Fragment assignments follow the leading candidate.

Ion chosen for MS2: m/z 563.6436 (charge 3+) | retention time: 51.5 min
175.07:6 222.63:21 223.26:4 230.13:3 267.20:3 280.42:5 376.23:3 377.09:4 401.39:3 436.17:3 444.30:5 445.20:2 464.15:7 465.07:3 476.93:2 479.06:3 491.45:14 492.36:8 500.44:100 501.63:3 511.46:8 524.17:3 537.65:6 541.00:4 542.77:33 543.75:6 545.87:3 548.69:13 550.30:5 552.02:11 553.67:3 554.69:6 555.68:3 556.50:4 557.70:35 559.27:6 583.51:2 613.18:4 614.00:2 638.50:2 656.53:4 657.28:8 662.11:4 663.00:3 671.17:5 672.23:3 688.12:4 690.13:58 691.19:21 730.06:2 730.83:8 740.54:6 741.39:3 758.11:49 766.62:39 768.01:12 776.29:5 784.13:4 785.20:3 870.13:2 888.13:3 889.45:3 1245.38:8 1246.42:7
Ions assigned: y1 +R = 175.07, y3 +IR = 444.30, y3++ = 222.63, y4 +D = 559.27, y6++ +LE = 401.39, y8++ +PT = 500.44, y10++ +PE = 613.18, y11++ +S = 657.28, b2 +[+229.1629]-FS = 464.15, b4 +PE = 690.13, b9 = 1245.38, b11++ +IR = 758.11, y8-H2O++ = 491.45, precursor-H2O+++ = 557.70, b2 13C = 465.07, b4 13C = 691.19, b9 13C = 1246.42
Assignment: [+229.1629]-FSPEPTLEDIRR
Estimated probability: 99%
Chemical formula: C72[13C]4H122N19[15N]O23
Theoretical neutral mass: 1687.9096 Da
Mass error: -0.4 ppm
Intensity explained: 57%
Organism: Mus musculus
Measured neutral mass: 1687.909 Da

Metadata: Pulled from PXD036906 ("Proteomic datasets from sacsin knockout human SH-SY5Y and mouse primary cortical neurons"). Sample source (organism): Mus musculus. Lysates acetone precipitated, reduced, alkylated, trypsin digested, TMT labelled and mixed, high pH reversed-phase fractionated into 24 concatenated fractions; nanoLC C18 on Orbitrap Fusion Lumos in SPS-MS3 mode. Proteins were cut into peptides with trypsin. Spectra were acquired by CID fragmentation. MS2 resolution: low (0.5 m/z tolerance).